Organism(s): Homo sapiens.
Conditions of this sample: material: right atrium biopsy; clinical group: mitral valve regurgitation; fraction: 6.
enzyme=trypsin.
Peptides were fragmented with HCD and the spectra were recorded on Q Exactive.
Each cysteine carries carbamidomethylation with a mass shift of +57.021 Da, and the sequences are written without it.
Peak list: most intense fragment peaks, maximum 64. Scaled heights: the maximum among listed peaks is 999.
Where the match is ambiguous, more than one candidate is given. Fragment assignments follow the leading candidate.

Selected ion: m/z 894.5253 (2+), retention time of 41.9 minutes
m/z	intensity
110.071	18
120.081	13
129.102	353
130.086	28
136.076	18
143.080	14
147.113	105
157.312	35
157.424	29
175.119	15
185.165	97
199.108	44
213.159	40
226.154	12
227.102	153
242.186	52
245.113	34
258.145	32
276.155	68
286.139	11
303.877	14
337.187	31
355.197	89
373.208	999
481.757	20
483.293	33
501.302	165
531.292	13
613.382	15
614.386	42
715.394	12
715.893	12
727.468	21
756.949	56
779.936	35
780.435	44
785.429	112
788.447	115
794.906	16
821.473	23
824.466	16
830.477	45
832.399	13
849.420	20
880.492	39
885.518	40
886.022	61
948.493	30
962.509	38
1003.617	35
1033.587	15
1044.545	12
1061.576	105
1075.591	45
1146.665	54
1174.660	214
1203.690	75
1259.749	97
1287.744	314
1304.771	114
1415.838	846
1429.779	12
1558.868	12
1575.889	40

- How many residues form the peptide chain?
  Number of residues: 15.

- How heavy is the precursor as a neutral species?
  1787.036 Da, obtained as 2 × (m/z − 1.00728).

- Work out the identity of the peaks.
  120.081: Imm-F | 129.102: y1-H2O | 130.086: y1-NH3 | 136.076: Imm-Y | 147.113: y1 | 185.165: a2 | 199.108: int PE-CO | 213.159: b2 | 226.154: int KP | 227.102: int PE | 242.186: int LK | 258.145: y2-H2O | 276.155: y2 | 355.197: y3-H2O | 373.208: y3 | 483.293: y4-H2O | 501.302: y4 | 531.292: b9++ | 613.382: b5 | 614.386: y5 | 727.468: y6 | 756.949: b13++ | 779.936: y13-NH3++ | 780.435: y13-NH3++ M+1 | 785.429: b7 | 788.447: y13++ | 821.473: b14++ | 885.518: precursor-H2O++ | 886.022: precursor-H2O++ M+1 | 948.493: b8 | 1003.617: y8 | 1033.587: a9 | 1044.545: b9-NH3 | 1061.576: b9 | 1146.665: a10 | 1174.660: b10 | 1259.749: a11 | 1287.744: b11 | 1415.838: b12 | 1558.868: y13-NH3 | 1575.889: y13

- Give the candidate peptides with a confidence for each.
  IVPFRGDYLLLKPEK, probability 0.99

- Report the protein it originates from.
  L-2-hydroxyglutarate dehydrogenase, mitochondrial (L2HGDH, Q9H9P8), residues 278 to 292.

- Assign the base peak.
  Peak m/z 373.208 -> y3: the last 3 residues (PEK), charge 1+.

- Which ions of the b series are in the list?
  b2, b5, b7, b8, b9, b10, b11, b12, b13 and b14.